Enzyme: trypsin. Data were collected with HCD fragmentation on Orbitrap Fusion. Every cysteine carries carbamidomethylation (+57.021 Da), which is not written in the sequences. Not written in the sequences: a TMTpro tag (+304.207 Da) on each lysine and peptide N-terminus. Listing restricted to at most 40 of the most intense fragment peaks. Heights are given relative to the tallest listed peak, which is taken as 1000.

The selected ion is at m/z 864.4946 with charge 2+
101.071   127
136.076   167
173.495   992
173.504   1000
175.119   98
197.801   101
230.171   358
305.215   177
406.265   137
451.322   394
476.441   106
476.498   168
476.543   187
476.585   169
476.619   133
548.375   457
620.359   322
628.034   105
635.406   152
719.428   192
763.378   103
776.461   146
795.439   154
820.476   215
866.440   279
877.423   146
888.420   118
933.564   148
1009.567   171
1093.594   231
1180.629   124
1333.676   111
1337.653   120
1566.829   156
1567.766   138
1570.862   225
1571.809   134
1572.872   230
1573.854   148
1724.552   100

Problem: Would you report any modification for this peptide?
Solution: No modification to report.

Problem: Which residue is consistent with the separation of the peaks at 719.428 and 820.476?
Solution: Gap of 101.048 observed, consistent with residue mass 101.048 for threonine (T).

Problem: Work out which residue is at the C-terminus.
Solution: K, lysine.

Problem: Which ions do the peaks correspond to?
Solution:
451.322  y1 +K
548.375  y2 +P
635.406  y3 +S
795.439  y4 +C
1009.567  y6 +TI
406.265  b1 +T
620.359  b3 +VD
719.428  b4 +V
820.476  b5 +T
933.564  b6 +I
1093.594  b7 +C
1180.629  b8 +S
305.215  tag ion

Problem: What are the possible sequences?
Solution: TVDVTICSPK - secure, 99%

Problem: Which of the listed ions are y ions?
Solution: y1, y2, y3, y4 and y6.